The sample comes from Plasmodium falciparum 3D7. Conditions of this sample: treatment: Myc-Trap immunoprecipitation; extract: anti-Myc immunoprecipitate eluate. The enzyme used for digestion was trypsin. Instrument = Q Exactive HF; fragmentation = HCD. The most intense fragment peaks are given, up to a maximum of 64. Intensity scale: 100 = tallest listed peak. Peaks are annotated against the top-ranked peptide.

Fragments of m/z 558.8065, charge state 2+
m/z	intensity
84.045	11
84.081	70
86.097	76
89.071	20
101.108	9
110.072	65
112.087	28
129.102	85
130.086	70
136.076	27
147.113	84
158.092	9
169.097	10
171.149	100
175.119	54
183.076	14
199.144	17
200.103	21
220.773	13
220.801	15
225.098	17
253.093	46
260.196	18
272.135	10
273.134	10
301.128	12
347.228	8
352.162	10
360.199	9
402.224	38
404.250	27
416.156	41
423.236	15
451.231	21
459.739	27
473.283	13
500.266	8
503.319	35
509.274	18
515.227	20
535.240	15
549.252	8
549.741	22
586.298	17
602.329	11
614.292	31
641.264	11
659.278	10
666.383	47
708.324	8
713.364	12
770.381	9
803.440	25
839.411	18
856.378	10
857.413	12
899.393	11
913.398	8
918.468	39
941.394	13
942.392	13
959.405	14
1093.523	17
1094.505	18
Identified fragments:
84.08: K-NH3 immonium
86.10: L/I immonium
101.11: K immonium
110.07: H immonium
129.10: y1-H2O
130.09: y1-NH3
136.08: Y immonium
147.11: y1
171.15: a2
199.14: b2
225.10: int DH-CO
253.09: int DH
260.20: y2
273.13: int HY-CO
301.13: int HY
347.23: y3
352.16: int VDH
402.22: y7++
404.25: y4
416.16: int DHY
423.24: a4
451.23: b4
459.74: y8++
500.27: y9-H2O++
503.32: y5
509.27: y9++
515.23: int VDHY
586.30: a5
614.29: b5
666.38: y6
713.36: b6
770.38: b7
803.44: y7
839.41: b8-H2O
857.41: b8
918.47: y8
ID: VVDHYVGSLK
Confidence: confident, 99%
PTMs: none; Mass error: +0.8 ppm; Explained intensity: 74%; Protein's organism: Plasmodium falciparum; Measured neutral mass: 1115.598 Da; Stretches of unproven order: none